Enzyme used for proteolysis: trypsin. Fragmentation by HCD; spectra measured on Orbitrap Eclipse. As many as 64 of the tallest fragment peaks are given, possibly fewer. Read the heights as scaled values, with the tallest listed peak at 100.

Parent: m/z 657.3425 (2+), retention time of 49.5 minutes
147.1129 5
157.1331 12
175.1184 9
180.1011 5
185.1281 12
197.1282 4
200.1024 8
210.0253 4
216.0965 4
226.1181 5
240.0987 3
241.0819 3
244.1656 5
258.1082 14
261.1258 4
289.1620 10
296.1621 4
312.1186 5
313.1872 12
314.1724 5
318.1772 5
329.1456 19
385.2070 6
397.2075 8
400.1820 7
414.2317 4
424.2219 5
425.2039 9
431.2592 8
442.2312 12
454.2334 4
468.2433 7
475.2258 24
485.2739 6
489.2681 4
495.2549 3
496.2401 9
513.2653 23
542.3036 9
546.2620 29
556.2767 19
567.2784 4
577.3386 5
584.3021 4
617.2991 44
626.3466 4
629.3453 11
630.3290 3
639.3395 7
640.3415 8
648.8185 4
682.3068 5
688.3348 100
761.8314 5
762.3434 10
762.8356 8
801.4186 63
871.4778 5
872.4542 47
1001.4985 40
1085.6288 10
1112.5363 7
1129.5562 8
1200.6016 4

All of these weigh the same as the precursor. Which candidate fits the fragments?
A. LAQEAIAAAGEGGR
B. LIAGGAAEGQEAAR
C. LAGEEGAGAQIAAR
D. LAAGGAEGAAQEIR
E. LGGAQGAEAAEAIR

Chosen: A (LAQEAIAAAGEGGR).

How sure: 99%
Marked peaks: a2 = 157.1331 | y1 = 175.1184 | b2 = 185.1281 | internal AQ = 200.1024 | internal QE-H2O = 240.0987 | internal QE = 258.1082 | y3 = 289.1620 | b3-NH3 = 296.1621 | b3 = 313.1872 | internal EAI = 314.1724 | internal AQE = 329.1456 | internal EAIA = 385.2070 | internal AQEA = 400.1820 | a4 = 414.2317 | b4-H2O = 424.2219 | b4-NH3 = 425.2039 | b4 = 442.2312 | y5 = 475.2258 | a5 = 485.2739 | b5-H2O = 495.2549 | b5-NH3 = 496.2401 | b5 = 513.2653 | y6 = 546.2620 | y12-H2O++ = 556.2767 | y7 = 617.2991 | b6 = 626.3466 | y8 = 688.3348 | y9 = 801.4186 | y10 = 872.4542 | y11 = 1001.4985 | y12-NH3 = 1112.5363 | y12 = 1129.5562 | y13 = 1200.6016